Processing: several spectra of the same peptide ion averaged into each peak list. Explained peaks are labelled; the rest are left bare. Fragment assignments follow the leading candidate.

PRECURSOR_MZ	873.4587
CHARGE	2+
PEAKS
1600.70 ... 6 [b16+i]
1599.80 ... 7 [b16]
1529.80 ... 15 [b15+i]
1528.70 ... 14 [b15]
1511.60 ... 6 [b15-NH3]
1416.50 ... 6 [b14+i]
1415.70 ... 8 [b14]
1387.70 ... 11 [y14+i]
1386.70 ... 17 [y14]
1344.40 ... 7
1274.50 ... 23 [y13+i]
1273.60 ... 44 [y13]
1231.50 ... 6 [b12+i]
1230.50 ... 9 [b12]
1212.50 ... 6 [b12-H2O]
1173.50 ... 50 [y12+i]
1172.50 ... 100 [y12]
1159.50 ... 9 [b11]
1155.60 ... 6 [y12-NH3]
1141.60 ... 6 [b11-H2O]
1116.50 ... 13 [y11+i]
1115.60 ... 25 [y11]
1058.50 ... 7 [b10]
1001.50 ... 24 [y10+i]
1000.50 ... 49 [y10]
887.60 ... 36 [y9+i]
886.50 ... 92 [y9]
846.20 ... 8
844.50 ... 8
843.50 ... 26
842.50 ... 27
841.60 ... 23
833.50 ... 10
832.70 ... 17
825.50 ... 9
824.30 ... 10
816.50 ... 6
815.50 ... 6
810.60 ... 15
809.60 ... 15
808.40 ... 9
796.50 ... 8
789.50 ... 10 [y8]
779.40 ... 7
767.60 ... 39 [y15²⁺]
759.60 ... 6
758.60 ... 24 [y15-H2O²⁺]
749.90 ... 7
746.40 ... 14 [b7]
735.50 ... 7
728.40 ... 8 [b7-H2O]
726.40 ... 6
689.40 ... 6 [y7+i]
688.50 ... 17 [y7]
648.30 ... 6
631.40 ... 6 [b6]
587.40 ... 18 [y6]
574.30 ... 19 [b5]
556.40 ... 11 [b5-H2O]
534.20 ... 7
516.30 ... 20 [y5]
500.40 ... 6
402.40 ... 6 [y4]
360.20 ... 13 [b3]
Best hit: LVM[+15.9949]LTGDNPTTANAIAK, firm
Elemental formula: C74H128N20O26S; Theoretical neutral mass: 1744.9029 Da; Intensity explained: 76%; Bond coverage: 15 of 16; Order taken from the database: L1-V2

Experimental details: Source species: Escherichia coli. Acquired with CID fragmentation. Expect fragment mass errors of up to 0.5 m/z.